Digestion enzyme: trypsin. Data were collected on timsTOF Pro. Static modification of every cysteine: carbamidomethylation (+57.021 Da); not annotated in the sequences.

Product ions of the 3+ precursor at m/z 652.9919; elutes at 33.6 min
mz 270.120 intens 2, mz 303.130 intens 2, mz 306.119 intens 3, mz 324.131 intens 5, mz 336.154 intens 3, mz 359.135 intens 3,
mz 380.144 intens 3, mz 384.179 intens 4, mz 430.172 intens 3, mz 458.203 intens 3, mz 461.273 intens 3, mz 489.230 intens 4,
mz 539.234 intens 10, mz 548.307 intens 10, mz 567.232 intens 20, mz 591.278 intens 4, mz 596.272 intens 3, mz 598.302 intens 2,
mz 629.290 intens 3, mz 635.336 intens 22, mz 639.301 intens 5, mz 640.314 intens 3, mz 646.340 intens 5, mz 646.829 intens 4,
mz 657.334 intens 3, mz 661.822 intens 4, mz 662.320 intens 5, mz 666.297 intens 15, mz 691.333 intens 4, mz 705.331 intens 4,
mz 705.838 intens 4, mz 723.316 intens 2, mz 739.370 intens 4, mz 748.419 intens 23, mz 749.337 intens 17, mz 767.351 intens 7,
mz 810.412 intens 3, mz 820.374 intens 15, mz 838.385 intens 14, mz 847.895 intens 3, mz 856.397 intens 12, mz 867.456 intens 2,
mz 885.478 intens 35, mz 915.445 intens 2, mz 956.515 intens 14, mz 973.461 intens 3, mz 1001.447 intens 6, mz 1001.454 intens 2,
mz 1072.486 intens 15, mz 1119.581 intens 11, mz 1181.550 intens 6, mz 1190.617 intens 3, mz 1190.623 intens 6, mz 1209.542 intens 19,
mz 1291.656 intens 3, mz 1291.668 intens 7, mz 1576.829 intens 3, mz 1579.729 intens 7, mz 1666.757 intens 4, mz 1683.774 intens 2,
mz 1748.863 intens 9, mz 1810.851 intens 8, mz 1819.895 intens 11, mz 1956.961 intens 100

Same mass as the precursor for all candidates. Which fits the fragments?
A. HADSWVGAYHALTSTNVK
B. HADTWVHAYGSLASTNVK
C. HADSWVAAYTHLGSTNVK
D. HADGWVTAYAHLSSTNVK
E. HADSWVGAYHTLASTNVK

Answer: D (HADGWVTAYAHLSSTNVK). b and y ion matches: 8 for A, 8 for B, 15 for C, 26 for D and 8 for E.

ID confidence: very strong, 99%
Ion assignments: 303.130 is internal STN, 306.119 is b3-H2O, 324.131 is b3, 336.154 is internal TAY, 359.135 is internal DGW, 384.179 is b7++, 430.172 is internal ADGW, 458.203 is internal DGWV, 461.273 is y4, 539.234 is a5, 548.307 is y5, 567.232 is b5, 596.272 is b11-H2O++, 635.336 is y6, 646.340 is y12++, 661.822 is b12++, 662.320 is b12++ M+1, 666.297 is b6, 705.331 is b13++, 705.838 is b13++ M+1, 748.419 is y7, 749.337 is b7-H2O, 767.351 is b7, 820.374 is b8-H2O, 838.385 is b8, 847.895 is b16-NH3++, 856.397 is b16++, 885.478 is y8, 956.515 is y9, 1001.447 is b9, 1072.486 is b10, 1119.581 is y10, 1181.550 is a11, 1190.617 is y11, 1209.542 is b11, 1291.668 is y12, 1576.829 is y14, 1579.729 is b15-H2O, 1748.863 is y16, 1810.851 is b17, 1819.895 is y17, 1956.961 is parent